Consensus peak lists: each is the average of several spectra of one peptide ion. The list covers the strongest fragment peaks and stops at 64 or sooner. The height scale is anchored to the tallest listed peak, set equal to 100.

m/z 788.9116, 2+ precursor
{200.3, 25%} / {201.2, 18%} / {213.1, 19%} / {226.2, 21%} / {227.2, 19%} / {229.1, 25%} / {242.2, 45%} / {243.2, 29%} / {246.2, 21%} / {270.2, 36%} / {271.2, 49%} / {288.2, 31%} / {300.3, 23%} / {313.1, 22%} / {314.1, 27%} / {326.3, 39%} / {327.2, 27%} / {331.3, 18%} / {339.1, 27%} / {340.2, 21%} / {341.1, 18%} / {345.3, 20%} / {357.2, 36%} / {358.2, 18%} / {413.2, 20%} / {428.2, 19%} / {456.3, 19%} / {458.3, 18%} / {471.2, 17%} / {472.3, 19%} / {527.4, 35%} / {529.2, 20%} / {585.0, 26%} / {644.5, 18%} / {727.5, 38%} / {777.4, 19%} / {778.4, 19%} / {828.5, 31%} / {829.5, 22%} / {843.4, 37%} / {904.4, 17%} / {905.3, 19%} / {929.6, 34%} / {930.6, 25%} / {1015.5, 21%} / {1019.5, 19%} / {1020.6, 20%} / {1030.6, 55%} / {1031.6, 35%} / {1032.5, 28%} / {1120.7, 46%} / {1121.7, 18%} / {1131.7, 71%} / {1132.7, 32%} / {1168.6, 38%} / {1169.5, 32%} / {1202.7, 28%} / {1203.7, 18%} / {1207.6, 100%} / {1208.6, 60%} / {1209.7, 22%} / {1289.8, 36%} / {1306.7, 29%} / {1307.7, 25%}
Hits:
#1 DATSATTTTSLGGL[Label:13C(6)]FK	99%
Modified residues: a heavy SILAC label on L14; Monoisotopic mass: 1575.8087 Da; Protein's organism: Escherichia coli
Matched peaks: 1131.7 = y11 | 1030.6 = y10 | 727.5 = y7 | 1289.8 = y13 | 270.2 = b3-H2O | 357.2 = b4-H2O | 1031.6 = y10 13C | 527.4 = y5 | 929.6 = y9 | 1132.7 = y11 13C | 828.5 = y8 | 288.2 = b3 | 1202.7 = y12 | 930.6 = y9 13C | 413.2 = y3 | 529.2 = b6-H2O | 428.2 = b5-H2O | 1203.7 = y12 13C

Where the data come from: The sample was taken from Escherichia coli. Ion dissociation was performed by HCD. Fragments were measured at unit resolution, so match them within 0.5 m/z.